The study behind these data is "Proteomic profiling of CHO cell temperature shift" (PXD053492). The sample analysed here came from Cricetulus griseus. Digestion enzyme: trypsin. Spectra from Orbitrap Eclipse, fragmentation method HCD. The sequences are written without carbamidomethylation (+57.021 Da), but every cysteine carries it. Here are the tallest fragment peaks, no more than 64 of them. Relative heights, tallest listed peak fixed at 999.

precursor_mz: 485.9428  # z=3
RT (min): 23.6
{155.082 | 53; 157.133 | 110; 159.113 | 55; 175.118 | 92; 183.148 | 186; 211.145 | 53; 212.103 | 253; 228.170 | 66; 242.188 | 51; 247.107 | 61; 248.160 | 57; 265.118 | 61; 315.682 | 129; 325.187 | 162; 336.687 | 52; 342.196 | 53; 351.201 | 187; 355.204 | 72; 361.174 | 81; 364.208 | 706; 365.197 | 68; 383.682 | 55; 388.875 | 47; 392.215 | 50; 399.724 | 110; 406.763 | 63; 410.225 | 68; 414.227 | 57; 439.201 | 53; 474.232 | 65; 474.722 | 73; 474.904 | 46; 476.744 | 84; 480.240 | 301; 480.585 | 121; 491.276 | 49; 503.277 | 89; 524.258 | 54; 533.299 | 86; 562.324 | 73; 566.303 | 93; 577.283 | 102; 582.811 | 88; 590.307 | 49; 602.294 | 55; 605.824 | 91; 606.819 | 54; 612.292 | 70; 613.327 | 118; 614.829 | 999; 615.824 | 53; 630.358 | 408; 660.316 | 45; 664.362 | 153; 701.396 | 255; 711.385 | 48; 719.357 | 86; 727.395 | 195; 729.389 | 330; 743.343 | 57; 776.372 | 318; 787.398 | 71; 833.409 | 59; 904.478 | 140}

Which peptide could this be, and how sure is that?
- KVPNIKGESPSATK, 99%

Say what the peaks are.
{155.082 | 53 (none); 157.133 | 110 (none); 159.113 | 55 (none); 175.118 | 92 (none); 183.148 | 186 (none); 211.145 | 53 (b2-NH3); 212.103 | 253 (none); 228.170 | 66 (b2); 242.188 | 51 (none); 247.107 | 61 (none); 248.160 | 57 (y2); 265.118 | 61 (none); 315.682 | 129 (none); 325.187 | 162 (PNI internal); 336.687 | 52 (none); 342.196 | 53 (none); 351.201 | 187 (none); 355.204 | 72 (none); 361.174 | 81 (none); 364.208 | 706 (none); 365.197 | 68 (none); 383.682 | 55 (none); 388.875 | 47 (none); 392.215 | 50 (none); 399.724 | 110 (none); 406.763 | 63 (none); 410.225 | 68 (y12+++); 414.227 | 57 (none); 439.201 | 53 (none); 474.232 | 65 (none); 474.722 | 73 (none); 474.904 | 46 (none); 476.744 | 84 (none); 480.240 | 301 (none); 480.585 | 121 (none); 491.276 | 49 (none); 503.277 | 89 (y5); 524.258 | 54 (none); 533.299 | 86 (none); 562.324 | 73 (none); 566.303 | 93 (y11++); 577.283 | 102 (none); 582.811 | 88 (none); 590.307 | 49 (y6); 602.294 | 55 (none); 605.824 | 91 (y12-H2O++); 606.819 | 54 (none); 612.292 | 70 (none); 613.327 | 118 (none); 614.829 | 999 (y12++); 615.824 | 53 (none); 630.358 | 408 (none); 660.316 | 45 (none); 664.362 | 153 (y13++); 701.396 | 255 (none); 711.385 | 48 (none); 719.357 | 86 (y7); 727.395 | 195 (none); 729.389 | 330 (none); 743.343 | 57 (none); 776.372 | 318 (y8); 787.398 | 71 (none); 833.409 | 59 (none); 904.478 | 140 (y9)}